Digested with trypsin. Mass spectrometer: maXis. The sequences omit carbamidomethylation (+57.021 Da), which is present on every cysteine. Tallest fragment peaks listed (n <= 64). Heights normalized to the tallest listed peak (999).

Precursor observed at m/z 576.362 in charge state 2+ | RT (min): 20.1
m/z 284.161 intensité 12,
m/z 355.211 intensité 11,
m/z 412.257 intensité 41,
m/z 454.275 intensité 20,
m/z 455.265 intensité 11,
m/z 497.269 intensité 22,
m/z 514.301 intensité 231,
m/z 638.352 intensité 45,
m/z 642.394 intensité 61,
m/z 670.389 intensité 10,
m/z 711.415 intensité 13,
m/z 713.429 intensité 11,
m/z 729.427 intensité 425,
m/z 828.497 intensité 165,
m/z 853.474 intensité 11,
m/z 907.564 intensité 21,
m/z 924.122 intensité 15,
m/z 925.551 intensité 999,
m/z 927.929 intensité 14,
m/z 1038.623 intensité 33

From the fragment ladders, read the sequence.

Taking the precursor at m/z 576.362 with its charge of 2+, we get a neutral mass of 1150.709 Da.

y series, read from the C-terminus, starting from water plus a proton (19.018):
y(n) 514.301: +495.283 = a stretch of undetermined residues
y(n) 642.394: +128.093 = K
y(n) 729.427: +87.033 = S
y(n) 828.497: +99.070 = V
y(n) 925.551: +97.054 = P
y(n) 1038.623: +113.072 = L/I
Delta (MH+ - last y): 113.09 = L/I

So far the sequence reads LLPVSK[495.283], with masses in place of the unread parts. Mass does not tell L from I, so L stands for either.

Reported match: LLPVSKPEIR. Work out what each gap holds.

The gap of 495.283 is PEIR, calculated 495.281.
Total: 1150.707 Da calculated, 1150.709 Da from the precursor.

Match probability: 99%
Ions assigned: 514.30 y_4 | 642.39 y_5 | 729.43 y_6 | 828.50 y_7 | 925.55 y_8 | 1038.62 y_9 | 497.27 y_4-NH3 | 711.42 y_6-H2O | 454.28 y_8-H2O^2 | 284.16 int. PVS | 412.26 int. PVSK | 638.35 int. PVSKPE